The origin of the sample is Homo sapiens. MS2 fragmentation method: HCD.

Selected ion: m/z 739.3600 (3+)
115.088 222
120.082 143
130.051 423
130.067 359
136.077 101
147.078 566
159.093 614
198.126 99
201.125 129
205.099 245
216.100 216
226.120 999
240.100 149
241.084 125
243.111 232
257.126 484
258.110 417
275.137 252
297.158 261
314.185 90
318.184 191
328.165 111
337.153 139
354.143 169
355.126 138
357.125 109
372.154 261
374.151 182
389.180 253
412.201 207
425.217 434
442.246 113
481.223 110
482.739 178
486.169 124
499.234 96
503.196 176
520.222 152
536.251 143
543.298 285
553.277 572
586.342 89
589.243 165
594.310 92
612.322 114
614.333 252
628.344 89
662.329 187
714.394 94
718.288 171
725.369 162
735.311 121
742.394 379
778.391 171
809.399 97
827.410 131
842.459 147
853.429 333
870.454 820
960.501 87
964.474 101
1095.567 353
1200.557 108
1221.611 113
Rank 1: FGLPQAQQPQWSLSQMNQQ
Estimated probability: 0.99
Modifications: none | Chemical formula: C97H146N28O30S | Theoretical neutral mass: 2215.0480 Da | Mass error: +4.6 ppm | Taxon: Homo sapiens | Measured neutral mass: 2215.058 Da
Assignments:
| m/z | ion |
|---|---|
| 147.078 | y1 |
| 275.137 | y2 |
| 389.180 | y3 |
| 520.222 | y4 |
| 735.311 | y6 |
| 205.099 | b2 |
| 318.184 | b3 |
| 543.298 | b5 |
| 614.333 | b6 |
| 742.394 | b7 |
| 870.454 | b8 |
| 1095.567 | b10 |
| 130.051 | y1-NH3 |
| 257.126 | y2-H2O |
| 258.110 | y2-NH3 |
| 372.154 | y3-NH3 |
| 503.196 | y4-NH3 |
| 718.288 | y6-NH3 |
| 725.369 | b7-NH3 |
| 853.429 | b8-NH3 |
| 586.342 | a6 |
| 714.394 | a7 |
| 842.459 | a8 |
| 198.126 | internal-PQ-CO |
| 201.125 | internal-SL |
| 216.100 | internal-SQ |
| 226.120 | internal-PQ |
| 243.111 | internal-NQ |
| 297.158 | internal-PQA |
| 328.165 | internal-QAQ |
| 374.151 | internal-QMN |
| 412.201 | internal-PQW |
| 425.217 | internal-PQAQ |
| 499.234 | internal-PQWS |
| 553.277 | internal-PQAQQ |
| 612.322 | internal-PQWSL |
| 120.082 | immonium F |
| 159.093 | immonium W |